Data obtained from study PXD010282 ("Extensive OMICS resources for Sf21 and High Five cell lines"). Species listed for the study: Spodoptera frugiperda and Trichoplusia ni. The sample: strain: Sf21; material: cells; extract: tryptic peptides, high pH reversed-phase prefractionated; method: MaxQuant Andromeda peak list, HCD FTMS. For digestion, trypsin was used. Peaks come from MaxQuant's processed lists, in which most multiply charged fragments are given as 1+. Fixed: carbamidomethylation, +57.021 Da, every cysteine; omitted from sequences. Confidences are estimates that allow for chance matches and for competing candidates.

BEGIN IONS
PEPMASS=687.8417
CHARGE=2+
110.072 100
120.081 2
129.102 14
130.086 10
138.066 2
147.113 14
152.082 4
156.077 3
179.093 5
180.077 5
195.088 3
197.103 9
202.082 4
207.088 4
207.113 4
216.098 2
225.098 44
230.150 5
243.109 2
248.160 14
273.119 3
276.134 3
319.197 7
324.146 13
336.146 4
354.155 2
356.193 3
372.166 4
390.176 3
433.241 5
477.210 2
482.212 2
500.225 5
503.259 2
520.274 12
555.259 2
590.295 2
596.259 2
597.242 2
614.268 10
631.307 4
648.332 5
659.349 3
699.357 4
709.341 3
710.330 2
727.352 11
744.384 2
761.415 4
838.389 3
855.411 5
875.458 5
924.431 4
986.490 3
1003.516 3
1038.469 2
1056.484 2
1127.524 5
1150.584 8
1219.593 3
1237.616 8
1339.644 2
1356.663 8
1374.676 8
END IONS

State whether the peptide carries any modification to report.
No modifications to list.

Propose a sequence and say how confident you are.
HSFQNLQSNATK, 99%

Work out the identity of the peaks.
110.07 (imm. H), 120.08 (imm. F), 129.10 (y1-H2O), 130.09 (y1-NH3), 147.11 (y1), 197.10 (a2), 202.08 (SN internal), 207.09 (b2-H2O), 216.10 (QS internal), 225.10 (b2), 230.15 (y2-H2O), 243.11 (QN internal), 248.16 (y2), 273.12 (SNA internal), 276.13 (FQ internal), 319.20 (y3), 354.16 (b3-H2O), 356.19 (QNL internal), 372.17 (b3), 390.18 (FQN internal), 433.24 (y4), 477.21 (SFQN internal), 482.21 (b4-H2O), 500.23 (b4), 503.26 (FQNL internal), 520.27 (y5), 555.26 (b10-H2O(2+)), 596.26 (b5-H2O), 597.24 (b5-NH3), 614.27 (b5), 631.31 (y6-NH3), 648.33 (y6), 699.36 (a6), 709.34 (b6-H2O), 710.33 (b6-NH3), 727.35 (b6), 744.38 (y7-NH3), 761.42 (y7), 838.39 (b7-NH3), 855.41 (b7), 875.46 (y8), 924.43 (b8-H2O), 986.49 (y9-NH3), 1003.52 (y9), 1038.47 (b9-H2O), 1056.48 (b9), 1127.52 (b10), 1150.58 (y10), 1237.62 (y11), 1374.68 (parent)

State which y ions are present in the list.
y1, y2, y3, y4, y5, y6, y7, y8, y9, y10 and y11.

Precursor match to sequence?
With a calculated m/z of 687.8417, the error comes to +0.1 ppm.